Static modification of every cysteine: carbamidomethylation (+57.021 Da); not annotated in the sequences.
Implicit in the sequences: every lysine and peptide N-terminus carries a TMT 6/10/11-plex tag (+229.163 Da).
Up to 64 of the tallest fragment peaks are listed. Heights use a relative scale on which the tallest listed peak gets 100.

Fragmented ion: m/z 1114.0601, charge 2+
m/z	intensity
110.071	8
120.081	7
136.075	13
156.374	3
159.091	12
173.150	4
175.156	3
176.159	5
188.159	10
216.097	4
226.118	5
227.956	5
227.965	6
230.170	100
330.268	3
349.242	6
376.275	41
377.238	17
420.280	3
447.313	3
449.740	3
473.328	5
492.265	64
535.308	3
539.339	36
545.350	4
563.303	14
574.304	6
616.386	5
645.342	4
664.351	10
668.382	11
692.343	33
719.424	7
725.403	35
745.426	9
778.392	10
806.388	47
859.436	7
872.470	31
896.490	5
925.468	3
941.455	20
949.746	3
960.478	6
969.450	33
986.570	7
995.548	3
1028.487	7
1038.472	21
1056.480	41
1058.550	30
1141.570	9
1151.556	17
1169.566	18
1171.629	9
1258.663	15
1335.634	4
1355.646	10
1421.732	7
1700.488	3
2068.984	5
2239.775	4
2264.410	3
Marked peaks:
376.275,y1
539.339,y2
668.382,y3
725.403,y4
872.470,y5
1058.550,y6
1171.629,y7
1258.663,y8
1421.732,y9
377.238,b1
492.265,b2
563.303,b3
692.343,b4
806.388,b5
969.450,b6
1056.480,b7
1169.566,b8
1355.646,b9
1038.472,b7-H2O
1151.556,b8-H2O
349.242,a1
535.308,a3
664.351,a4
778.392,a5
941.455,a6
1028.487,a7
1141.570,a8
120.081,imm. F
136.075,imm. Y
159.091,imm. W
230.170,tag ion
Match: FDAENYSIWFGEYK 0.99
Modifications: only the fixed ones; Elemental formula: C101[13C]8H149N19[15N]2O29; Calculated monoisotopic mass: 2226.1039 Da; Backbone bonds with an ion: 13 of 13; From protein: Elongation factor 1-gamma (eEF1gamma, Q9NJH0); Taxon: Drosophila melanogaster; Neutral mass: 2226.106 Da; Order not fixed by the main ion series: none

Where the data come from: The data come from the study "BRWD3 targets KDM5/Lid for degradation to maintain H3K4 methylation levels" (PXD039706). Organism: Drosophila melanogaster. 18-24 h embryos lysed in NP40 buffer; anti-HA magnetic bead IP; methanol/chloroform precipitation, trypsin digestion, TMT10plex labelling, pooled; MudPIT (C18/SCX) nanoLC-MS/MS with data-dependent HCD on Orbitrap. Sample conditions: material: embryos; time: 18-24 h after egg laying; extract: anti-HA immunoprecipitation; mixed conditions: BRWD3-HA IP and Oregon-R control IP, 3 replicates each. The proteins were cleaved with trypsin. Spectra were recorded on Orbitrap Fusion using HCD fragmentation.